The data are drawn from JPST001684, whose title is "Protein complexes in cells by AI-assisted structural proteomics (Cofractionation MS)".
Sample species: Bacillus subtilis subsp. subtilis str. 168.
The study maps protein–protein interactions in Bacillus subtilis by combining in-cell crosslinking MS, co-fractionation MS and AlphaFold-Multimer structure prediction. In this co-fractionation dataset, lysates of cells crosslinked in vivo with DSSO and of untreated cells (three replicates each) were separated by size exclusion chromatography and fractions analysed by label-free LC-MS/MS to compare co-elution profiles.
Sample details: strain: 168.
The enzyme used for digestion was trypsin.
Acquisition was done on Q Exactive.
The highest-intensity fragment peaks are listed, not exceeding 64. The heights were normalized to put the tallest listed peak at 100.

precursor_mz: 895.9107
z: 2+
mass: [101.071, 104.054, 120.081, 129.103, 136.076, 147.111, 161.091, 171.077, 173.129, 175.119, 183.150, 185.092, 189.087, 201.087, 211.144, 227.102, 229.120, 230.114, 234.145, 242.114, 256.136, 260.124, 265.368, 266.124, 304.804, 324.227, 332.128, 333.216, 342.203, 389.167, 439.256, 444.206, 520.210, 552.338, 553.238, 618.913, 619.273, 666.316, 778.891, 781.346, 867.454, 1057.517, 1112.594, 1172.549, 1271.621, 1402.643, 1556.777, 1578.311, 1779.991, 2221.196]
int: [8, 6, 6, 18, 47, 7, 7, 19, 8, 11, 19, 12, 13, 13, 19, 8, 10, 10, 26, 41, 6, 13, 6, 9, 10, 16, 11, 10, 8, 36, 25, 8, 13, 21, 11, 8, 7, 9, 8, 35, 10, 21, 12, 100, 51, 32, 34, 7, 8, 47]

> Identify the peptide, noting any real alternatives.
1. TSAEMVDW[Trp->Kynurenin]YEELVSK (90%)

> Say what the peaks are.
Imm-M = 104.05, y1-18 = 129.10, Imm-Y = 136.08, y1 = 147.11, a2 = 161.09, b2-18 = 171.08, b2 = 189.09, int AE = 201.09, y2 = 234.15, b3-18 = 242.11, b3 = 260.12, int AEM = 332.13, y3 = 333.22, int ELV = 342.20, b4 = 389.17, b5 = 520.21, b6 = 619.27, y7 = 867.45, y8 = 1057.52, y9 = 1172.55, y10 = 1271.62, y11 = 1402.64

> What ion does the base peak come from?
The signal at m/z 1172.549 corresponds to y9, namely the last 9 residues (DWYEELVSK), charge 1+.

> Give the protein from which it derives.
Enolase (eno, P37869), residues 266 to 280.